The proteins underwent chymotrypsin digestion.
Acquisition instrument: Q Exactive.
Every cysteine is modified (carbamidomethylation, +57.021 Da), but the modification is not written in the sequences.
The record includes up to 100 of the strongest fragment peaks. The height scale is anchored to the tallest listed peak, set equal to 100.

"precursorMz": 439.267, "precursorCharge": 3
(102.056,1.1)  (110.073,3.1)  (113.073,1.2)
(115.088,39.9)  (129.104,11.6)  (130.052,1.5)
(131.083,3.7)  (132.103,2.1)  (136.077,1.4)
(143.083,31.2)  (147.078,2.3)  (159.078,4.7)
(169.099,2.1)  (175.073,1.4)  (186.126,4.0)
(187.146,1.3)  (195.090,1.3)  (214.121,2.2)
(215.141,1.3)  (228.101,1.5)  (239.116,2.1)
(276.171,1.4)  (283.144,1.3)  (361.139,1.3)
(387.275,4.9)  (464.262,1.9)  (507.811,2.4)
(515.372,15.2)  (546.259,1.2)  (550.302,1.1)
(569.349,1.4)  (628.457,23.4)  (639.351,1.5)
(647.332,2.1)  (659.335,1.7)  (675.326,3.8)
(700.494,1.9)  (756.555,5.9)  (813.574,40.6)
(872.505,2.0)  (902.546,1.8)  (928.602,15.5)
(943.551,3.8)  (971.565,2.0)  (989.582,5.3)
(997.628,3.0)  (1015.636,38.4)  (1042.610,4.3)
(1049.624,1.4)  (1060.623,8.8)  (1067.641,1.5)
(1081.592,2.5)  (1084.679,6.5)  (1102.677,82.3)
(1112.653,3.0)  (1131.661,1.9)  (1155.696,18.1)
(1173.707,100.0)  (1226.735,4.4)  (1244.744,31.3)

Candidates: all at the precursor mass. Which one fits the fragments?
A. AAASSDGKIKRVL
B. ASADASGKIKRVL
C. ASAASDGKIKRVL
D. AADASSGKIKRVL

A (AAASSDGKIKRVL). Matched b and y ions by option: 13 for A, 8 for B, 10 for C and 9 for D.

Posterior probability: 0.99
Fragment assignments:
- y1+, 132.103
- y3+, 387.275
- y4+, 515.372
- y5+, 628.457
- y6+, 756.555
- y7+, 813.574
- y8+, 928.602
- y9+, 1015.636
- y10+, 1102.677
- y11+, 1173.707
- y12+, 1244.744
- b2+, 143.083
- b3+, 214.121
- y9-H2O+, 997.628
- y11-H2O+, 1155.696
- y12-H2O+, 1226.735
- b4-H2O+, 283.144
- a2+, 115.088
- a3+, 186.126
- int AS-CO, 131.083
- int SS-CO, 147.078
- int AS, 159.078
- int SS, 175.073
- int ASSD, 361.139